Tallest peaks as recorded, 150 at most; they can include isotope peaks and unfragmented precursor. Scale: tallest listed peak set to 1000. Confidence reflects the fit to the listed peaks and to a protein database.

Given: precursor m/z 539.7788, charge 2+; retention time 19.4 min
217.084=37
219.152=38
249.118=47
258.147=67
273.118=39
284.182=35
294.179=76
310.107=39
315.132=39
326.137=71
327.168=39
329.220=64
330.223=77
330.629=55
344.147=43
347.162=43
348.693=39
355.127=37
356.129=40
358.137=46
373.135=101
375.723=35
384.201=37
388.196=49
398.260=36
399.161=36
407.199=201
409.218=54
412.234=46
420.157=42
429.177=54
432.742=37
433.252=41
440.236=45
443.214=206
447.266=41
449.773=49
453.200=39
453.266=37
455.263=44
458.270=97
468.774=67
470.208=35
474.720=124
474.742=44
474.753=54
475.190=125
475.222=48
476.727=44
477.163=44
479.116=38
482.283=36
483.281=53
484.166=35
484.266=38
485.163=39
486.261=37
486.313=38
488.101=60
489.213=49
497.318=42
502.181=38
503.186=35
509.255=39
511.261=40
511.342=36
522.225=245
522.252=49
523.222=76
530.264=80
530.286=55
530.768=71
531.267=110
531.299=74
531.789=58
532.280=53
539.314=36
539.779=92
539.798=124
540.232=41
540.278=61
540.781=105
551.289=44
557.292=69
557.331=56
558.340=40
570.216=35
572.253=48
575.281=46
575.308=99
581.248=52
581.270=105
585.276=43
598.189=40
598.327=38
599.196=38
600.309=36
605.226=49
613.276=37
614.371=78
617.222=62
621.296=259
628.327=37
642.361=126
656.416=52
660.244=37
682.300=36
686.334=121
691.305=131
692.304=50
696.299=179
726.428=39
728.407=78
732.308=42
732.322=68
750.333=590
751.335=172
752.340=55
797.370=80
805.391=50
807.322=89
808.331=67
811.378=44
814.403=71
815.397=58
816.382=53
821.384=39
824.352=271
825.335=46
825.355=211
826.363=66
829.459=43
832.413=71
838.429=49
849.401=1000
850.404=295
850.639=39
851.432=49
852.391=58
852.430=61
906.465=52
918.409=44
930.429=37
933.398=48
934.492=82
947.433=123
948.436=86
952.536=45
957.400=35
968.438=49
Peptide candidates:
1) TKVEVDMEK	0.99
PTMs: none | Precursor mass error: +5.0 ppm | Explained intensity: 33% | Backbone bonds with an ion: 5 of 8 | Cleavage: one end was not made by the enzyme | Stretches of unproven order: T1-K2, M7-K9
Fragment ions: y2-18 258.147 | int EVD-18 326.137 | b3 329.220 | int EVD 344.147 | y3 407.199 | int VEVD 443.214 | int EVDM 475.190 | y4 522.225 | p-17^2 531.267 | p^2 539.779 | p^2 13C 540.278 | b5 557.331 | y5 621.296 | y6-18 732.322 | y6 750.333 | y6 13C 751.335 | y6 13C2 752.340 | y7 849.401 | y7 13C 850.404

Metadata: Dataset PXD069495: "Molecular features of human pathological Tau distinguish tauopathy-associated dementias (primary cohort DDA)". Material from Homo sapiens was analysed. The sample: material: cerebral cortex; clinical group: Alzheimer disease; extract: sarkosyl-insoluble fraction. The protein sample was treated with trypsin for digestion. Note that the instrument was timsTOF Pro.